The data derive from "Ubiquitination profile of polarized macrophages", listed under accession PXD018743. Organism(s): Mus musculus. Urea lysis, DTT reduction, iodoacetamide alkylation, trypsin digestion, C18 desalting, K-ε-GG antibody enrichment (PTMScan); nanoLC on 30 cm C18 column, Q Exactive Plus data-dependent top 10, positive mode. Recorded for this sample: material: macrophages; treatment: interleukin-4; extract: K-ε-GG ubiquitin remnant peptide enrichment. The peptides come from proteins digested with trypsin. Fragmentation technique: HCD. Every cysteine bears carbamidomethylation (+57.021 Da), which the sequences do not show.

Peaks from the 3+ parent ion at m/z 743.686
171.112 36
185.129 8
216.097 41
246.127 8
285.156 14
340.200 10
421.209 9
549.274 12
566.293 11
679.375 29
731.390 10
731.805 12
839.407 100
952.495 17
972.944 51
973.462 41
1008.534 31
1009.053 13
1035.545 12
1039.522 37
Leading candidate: GLNPK[GG]QDYCSICLQQYK [90%]
PTMs: a diglycine remnant of ubiquitin on K5
Chemical formula: C95H149N27O31S2
Theoretical neutral mass: 2228.0354 Da
Share of listed intensity explained: 63%
Precursor neutral mass: 2228.036 Da
Order not fixed by the main ion series: G1-L2, P4-C9, Q14-K17
Identified fragments:
839.41 y6
972.94 y14^2+
1039.52 y8
171.11 b2
679.38 y5
952.50 y7
285.16 b3
566.29 y4
340.20 internal-PK[GG]
421.21 y3-NH3